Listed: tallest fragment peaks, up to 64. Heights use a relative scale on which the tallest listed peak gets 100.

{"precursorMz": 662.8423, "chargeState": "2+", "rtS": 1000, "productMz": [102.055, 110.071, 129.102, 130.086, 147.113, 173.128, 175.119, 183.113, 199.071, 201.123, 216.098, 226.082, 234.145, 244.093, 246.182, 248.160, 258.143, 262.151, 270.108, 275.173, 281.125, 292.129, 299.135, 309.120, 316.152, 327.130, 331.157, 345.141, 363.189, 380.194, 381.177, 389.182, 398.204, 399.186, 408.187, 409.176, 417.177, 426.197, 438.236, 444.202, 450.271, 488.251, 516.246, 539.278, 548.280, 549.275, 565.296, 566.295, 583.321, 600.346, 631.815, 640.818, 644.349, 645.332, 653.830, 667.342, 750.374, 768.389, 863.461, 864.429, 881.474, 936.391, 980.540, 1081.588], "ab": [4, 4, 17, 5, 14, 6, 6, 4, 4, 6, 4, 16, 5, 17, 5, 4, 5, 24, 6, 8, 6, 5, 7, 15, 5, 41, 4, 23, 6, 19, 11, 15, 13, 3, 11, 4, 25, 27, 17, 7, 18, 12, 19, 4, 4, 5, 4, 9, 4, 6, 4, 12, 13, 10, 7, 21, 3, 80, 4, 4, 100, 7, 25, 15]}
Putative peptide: ENTVITTQYQK (0.99)
Theoretical neutral mass: 1323.6670 Da | Mass error: +2.3 ppm | Backbone bonds with an ion: 9 of 10 | Organism: Cellulophaga lytica | Measured neutral mass: 1323.670 Da | Order taken from the database: E1-N2
Annotation: 102.055 -> a1, 129.102 -> y1-H2O, 130.086 -> y1-NH3, 147.113 -> y1, 173.128 -> int. TV-CO, 183.113 -> int. TV-H2O, 201.123 -> int. TV, 216.098 -> a2, 226.082 -> b2-H2O, 244.093 -> b2, 258.143 -> y2-NH3, 275.173 -> y2, 292.129 -> int. QY, 327.130 -> b3-H2O, 345.141 -> b3, 426.197 -> b4-H2O, 438.236 -> y3, 539.278 -> b5-H2O, 548.280 -> y4-H2O, 566.295 -> y4, 653.830 -> prec-H2O²⁺, 667.342 -> y5, 750.374 -> y6-H2O, 768.389 -> y6, 863.461 -> y7-H2O, 881.474 -> y7, 980.540 -> y8, 1081.588 -> y9

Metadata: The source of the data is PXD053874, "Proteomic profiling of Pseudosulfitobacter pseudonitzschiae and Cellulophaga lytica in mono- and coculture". The study covers Cellulophaga lytica and Pseudosulfitobacter pseudonitzschiae. Protease: trypsin. How were the spectra acquired? On Orbitrap Exploris 480, using HCD.